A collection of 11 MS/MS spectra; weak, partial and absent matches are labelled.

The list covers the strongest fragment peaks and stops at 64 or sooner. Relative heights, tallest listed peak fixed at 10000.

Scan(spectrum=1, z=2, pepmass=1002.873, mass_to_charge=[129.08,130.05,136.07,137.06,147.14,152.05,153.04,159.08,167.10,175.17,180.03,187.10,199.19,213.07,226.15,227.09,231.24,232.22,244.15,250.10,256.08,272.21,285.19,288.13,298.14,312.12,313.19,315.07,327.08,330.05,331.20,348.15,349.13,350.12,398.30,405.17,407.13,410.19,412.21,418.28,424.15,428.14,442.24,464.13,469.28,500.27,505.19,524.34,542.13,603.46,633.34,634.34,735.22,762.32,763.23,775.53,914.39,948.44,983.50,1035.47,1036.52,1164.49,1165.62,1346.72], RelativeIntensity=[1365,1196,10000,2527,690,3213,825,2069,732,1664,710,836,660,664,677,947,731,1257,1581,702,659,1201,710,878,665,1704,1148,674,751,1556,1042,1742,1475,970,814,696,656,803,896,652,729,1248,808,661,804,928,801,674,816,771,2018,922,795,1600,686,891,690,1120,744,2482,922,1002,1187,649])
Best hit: NSNS(ph)DGWESWEGASGEGR
Posterior probability: 0.50
Next best: NS(ph)NSDGWESWEGASGEGR [0.45]
These differ only in where the modification sits.
Assigned peaks, taking the likeliest candidate: 159.08 = imm(W), 175.17 = y1, 232.22 = y2, 288.13 = a3, 298.14 = b3-18, 418.28 = y4, 500.27 = b5-98, 505.19 = y5, 633.34 = y7, 634.34 = y7 13C, 762.32 = y8, 763.23 = y8 13C, 948.44 = y9, 1035.47 = y10, 1036.52 = y10 13C, 1164.49 = y11

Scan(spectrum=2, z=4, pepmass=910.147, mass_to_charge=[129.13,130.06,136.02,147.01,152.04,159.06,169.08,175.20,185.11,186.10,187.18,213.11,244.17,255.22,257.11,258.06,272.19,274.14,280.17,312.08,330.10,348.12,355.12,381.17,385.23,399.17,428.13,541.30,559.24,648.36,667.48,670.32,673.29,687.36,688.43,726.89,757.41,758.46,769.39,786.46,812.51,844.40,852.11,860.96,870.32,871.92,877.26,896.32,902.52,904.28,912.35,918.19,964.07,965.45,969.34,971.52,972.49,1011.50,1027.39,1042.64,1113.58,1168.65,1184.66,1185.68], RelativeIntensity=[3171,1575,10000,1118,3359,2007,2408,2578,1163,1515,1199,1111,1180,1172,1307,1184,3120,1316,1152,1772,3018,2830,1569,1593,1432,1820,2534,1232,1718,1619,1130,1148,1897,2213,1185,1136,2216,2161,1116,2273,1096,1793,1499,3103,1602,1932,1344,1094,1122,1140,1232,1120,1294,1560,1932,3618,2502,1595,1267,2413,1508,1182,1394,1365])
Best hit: unassigned

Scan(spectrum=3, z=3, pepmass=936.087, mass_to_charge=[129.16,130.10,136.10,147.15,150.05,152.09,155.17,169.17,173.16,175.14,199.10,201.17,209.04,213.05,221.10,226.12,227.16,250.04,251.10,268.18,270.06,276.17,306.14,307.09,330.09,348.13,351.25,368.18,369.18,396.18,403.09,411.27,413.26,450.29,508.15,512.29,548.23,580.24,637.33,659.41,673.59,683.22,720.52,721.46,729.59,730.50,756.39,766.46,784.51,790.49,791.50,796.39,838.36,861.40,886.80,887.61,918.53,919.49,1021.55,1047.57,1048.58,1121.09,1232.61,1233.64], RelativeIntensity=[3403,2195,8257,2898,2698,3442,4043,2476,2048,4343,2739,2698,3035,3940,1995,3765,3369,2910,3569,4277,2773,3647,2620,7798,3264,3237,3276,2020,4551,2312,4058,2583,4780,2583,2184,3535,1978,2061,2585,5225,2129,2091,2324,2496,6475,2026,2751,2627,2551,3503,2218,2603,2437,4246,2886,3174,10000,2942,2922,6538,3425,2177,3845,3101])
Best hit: AES(ph)PTPGLTQGTEPGAGQEGAMFVHTR
Posterior probability: 0.85
Next best: AESPT(ph)PGLTQGTEPGAGQEGAMFVHTR [0.15]
These differ only in where the modification sits.
Assigned peaks, taking the likeliest candidate: 173.16 = a2, 175.14 = y1, 201.17 = b2, 270.06 = b3-98, 276.17 = y2, 368.18 = b3, 396.18 = y3-17, 413.26 = y3, 512.29 = y4, 548.23 = b5-18, 659.41 = y5, 720.52 = y14-18^2+, 729.59 = y14^2+, 790.49 = y6, 791.50 = y6 13C, 861.40 = y7, 918.53 = y8, 919.49 = y8 13C, 1021.55 = b11-98, 1047.57 = y9, 1048.58 = y9 13C, 1121.09 = y22^2+, 1232.61 = y11, 1233.64 = y11 13C

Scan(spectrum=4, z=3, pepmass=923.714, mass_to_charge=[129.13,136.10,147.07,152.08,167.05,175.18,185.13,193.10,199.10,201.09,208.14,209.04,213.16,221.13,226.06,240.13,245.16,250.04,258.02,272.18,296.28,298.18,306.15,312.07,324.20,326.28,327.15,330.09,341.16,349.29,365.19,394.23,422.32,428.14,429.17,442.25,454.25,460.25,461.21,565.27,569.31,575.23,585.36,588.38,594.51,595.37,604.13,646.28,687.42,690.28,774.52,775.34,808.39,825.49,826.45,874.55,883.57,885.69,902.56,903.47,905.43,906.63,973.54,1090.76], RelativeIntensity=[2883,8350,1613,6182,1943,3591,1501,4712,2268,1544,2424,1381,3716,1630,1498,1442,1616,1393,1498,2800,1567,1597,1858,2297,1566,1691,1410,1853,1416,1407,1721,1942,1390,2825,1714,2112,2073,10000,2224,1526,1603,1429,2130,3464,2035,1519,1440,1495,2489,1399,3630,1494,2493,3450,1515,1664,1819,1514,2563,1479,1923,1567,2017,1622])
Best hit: no reliable match

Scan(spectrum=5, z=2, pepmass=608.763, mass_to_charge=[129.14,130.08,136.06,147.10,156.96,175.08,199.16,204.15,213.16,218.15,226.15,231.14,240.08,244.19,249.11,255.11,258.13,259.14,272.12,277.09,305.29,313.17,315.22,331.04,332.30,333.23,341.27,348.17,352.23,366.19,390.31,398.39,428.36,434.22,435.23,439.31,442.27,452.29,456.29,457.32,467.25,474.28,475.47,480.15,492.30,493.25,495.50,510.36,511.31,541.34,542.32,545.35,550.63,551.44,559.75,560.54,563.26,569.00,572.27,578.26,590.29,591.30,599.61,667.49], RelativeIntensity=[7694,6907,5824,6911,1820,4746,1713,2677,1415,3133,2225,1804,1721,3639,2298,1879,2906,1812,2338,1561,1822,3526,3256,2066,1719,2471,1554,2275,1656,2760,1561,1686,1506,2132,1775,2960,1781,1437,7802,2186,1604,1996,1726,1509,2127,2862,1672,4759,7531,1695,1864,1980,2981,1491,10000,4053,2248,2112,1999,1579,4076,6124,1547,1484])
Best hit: RSSLDGS(ph)ESAK
Posterior probability: 0.60
Next best: RSS(ph)LDGSESAK [0.25]; RS(ph)SLDGSESAK [0.10]
These differ only in where the modification sits.
Assigned peaks, taking the likeliest candidate: 129.14 = a1, 147.10 = y1, 218.15 = y2, 226.15 = b2-18, 244.19 = b2, 305.29 = y3, 313.17 = b3-18, 331.04 = b3, 434.22 = y4, 541.34 = b5-18, 542.32 = b5-17, 559.75 = p-98^2+

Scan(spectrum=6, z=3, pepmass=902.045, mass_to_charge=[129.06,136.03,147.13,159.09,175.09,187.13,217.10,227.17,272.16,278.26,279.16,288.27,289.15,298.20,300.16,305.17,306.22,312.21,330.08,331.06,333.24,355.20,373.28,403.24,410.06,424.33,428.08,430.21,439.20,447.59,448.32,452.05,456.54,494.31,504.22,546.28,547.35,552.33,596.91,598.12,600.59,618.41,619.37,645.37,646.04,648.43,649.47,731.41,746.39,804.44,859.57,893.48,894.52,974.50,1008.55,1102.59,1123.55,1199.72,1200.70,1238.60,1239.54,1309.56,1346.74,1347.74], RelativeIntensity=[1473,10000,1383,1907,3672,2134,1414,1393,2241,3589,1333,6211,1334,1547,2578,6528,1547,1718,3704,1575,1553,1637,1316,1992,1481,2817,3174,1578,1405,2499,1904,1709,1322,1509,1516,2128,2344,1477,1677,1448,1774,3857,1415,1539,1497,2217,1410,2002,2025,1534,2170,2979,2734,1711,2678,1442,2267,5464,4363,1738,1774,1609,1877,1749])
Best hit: T(ph)PPST(ph)PPATANLSADDDFQNTDLR
Posterior probability: 0.35
Next best: T(ph)PPS(ph)TPPATANLSADDDFQNTDLR [0.15]; T(ph)PPSTPPAT(ph)ANLSADDDFQNTDLR [0.15]; T(ph)PPSTPPATANLS(ph)ADDDFQNTDLR [0.15]
These differ only in where the modification sits.
Assigned peaks, taking the likeliest candidate: 175.09 = y1, 278.26 = b3-98, 288.27 = y2, 403.24 = y3, 504.22 = y4, 546.28 = b5-98, 618.41 = y5, 619.37 = y5 13C, 646.04 = b12-18^2+, 746.39 = y6, 893.48 = y7, 1008.55 = y8, 1102.59 = b21-98^2+, 1123.55 = y9, 1238.60 = y10, 1309.56 = y11

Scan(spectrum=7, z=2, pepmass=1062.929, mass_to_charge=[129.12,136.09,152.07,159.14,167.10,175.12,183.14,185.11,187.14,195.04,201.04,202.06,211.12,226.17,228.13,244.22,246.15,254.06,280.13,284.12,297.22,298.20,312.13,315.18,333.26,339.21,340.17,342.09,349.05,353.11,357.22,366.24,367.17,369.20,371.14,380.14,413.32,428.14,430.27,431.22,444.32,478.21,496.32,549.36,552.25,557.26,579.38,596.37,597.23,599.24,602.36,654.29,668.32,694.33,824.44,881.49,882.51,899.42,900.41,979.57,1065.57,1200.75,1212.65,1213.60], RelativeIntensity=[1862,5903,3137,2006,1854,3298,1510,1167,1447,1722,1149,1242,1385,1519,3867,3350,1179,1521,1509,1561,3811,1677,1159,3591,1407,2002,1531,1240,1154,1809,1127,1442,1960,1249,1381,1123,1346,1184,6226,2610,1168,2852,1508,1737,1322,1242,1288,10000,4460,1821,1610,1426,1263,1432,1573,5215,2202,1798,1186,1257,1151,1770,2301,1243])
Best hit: no reliable match

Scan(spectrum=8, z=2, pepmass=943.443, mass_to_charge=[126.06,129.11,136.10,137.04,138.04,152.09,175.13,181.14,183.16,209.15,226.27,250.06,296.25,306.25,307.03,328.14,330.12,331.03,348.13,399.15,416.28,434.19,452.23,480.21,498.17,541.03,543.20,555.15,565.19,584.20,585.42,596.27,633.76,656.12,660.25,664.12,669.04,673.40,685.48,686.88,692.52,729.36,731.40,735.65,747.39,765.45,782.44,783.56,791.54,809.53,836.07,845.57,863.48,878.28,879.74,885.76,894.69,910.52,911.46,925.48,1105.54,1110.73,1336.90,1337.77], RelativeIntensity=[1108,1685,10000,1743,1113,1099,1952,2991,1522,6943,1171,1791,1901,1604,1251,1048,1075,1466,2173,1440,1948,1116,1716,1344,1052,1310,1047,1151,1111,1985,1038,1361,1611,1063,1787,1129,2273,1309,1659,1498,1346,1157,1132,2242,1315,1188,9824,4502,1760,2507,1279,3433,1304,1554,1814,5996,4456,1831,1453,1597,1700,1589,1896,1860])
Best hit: HASSS(ph)PESLKPTPAPGSR
Posterior probability: 0.70
Next best: HASS(ph)SPESLKPTPAPGSR [0.25]; HAS(ph)SSPESLKPTPAPGSR [0.05]
These differ only in where the modification sits.
Assigned peaks, taking the likeliest candidate: 175.13 = y1, 181.14 = a2, 209.15 = b2, 296.25 = b3, 416.28 = y4, 452.23 = b5-98, 584.20 = y6, 669.04 = y13^2+, 685.48 = y7, 686.88 = b14-98^2+, 765.45 = y8-17 or b8-98, 782.44 = y8, 783.56 = y8 13C, 894.69 = p-98^2+, 910.52 = y9, 1110.73 = y11, 1336.90 = y13, 1337.77 = y13 13C

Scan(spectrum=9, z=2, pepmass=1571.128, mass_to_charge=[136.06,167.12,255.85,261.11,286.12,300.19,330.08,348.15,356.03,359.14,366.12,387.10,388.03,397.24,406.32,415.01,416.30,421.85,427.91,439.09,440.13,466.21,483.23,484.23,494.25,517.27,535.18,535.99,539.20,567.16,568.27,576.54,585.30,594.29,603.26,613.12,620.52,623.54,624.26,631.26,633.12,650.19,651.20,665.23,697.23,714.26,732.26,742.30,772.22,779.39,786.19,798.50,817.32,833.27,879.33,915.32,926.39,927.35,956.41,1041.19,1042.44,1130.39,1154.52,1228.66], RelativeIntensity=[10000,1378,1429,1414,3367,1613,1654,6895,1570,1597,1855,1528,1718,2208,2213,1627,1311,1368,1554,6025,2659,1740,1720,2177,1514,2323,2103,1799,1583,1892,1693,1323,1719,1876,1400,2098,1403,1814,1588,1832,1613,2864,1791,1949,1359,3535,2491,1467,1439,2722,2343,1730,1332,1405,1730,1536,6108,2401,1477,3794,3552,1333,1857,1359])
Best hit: TS(ph)ESSEEFLEEEPEQGVIDFEDESGDK
Posterior probability: 0.30
Next best: T(ph)SESSEEFLEEEPEQGVIDFEDESGDK [0.30]; TSES(ph)SEEFLEEEPEQGVIDFEDESGDK [0.25]; TSESS(ph)EEFLEEEPEQGVIDFEDESGDK [0.15]
These differ only in where the modification sits.
Assigned peaks, taking the likeliest candidate: 300.19 = b3-98, 387.10 = b4-98, 406.32 = y4, 517.27 = y5-18, 535.18 = y5, 603.26 = b6-98, 650.19 = y6, 732.26 = b7-98, 779.39 = y7, 879.33 = b8-98, 926.39 = y8, 927.35 = y8 13C, 1041.19 = y9, 1154.52 = y10

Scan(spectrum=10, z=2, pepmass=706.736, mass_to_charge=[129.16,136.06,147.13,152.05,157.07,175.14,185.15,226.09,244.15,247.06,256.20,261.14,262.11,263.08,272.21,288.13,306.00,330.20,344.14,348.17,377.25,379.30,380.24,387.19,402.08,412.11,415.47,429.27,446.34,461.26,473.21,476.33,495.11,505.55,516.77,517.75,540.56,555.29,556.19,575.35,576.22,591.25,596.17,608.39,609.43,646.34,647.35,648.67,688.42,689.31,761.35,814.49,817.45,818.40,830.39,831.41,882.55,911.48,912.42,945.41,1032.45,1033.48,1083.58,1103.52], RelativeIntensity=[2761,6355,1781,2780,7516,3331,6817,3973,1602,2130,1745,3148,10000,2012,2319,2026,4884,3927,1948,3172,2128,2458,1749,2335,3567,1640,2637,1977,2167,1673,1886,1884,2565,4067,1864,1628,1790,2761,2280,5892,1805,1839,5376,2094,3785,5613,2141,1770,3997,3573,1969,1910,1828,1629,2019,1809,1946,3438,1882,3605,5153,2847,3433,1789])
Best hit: LASDS(ph)DAES(ph)DSR
Posterior probability: 0.85
Next best: LAS(ph)DSDAES(ph)DSR [0.15]
These differ only in where the modification sits.
Assigned peaks, taking the likeliest candidate: 157.07 = a2 or y1-18, 175.14 = y1, 185.15 = b2, 244.15 = a3 or y2-18, 262.11 = y2, 272.21 = b3, 377.25 = y3, 387.19 = b4, 446.34 = y4-98, 575.35 = y5-98, 576.22 = y5-98 13C, 646.34 = y6-98, 647.35 = y6-98 13C, 761.35 = y7-98

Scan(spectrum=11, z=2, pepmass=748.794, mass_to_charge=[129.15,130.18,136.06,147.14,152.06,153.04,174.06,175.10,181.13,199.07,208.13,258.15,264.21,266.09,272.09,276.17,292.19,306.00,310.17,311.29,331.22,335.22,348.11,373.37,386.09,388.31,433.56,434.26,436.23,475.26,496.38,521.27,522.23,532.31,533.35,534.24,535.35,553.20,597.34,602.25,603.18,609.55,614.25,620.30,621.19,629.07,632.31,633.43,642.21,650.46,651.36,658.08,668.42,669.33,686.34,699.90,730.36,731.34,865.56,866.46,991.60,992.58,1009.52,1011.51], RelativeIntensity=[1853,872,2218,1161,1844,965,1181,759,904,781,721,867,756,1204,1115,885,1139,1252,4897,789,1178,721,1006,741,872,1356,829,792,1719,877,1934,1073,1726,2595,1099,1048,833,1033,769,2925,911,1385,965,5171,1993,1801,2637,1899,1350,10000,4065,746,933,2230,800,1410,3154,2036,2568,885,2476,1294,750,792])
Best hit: T(ph)PEGS(ph)PVHGSGPSK
Posterior probability: 0.99
Assigned peaks: 129.15 = y1-18, 147.14 = y1, 181.13 = b2-98, 310.17 = b3-98, 331.22 = y3, 335.22 = y7^2+, 388.31 = y4, 434.26 = b8-98^2+, 475.26 = y5, 532.31 = y6, 533.35 = y6 13C, 614.25 = b5-18, 632.31 = b5, 669.33 = y7, 699.90 = p-98^2+, 730.36 = b7-98, 865.56 = y9, 866.46 = y9 13C, 991.60 = y11-98, 992.58 = y11-98 13C, 1011.51 = b10-98

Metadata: The sample is from Mus musculus. Mass spectrometer: Orbitrap Fusion Lumos. Fragment masses are of low resolution, good to about 0.5 m/z.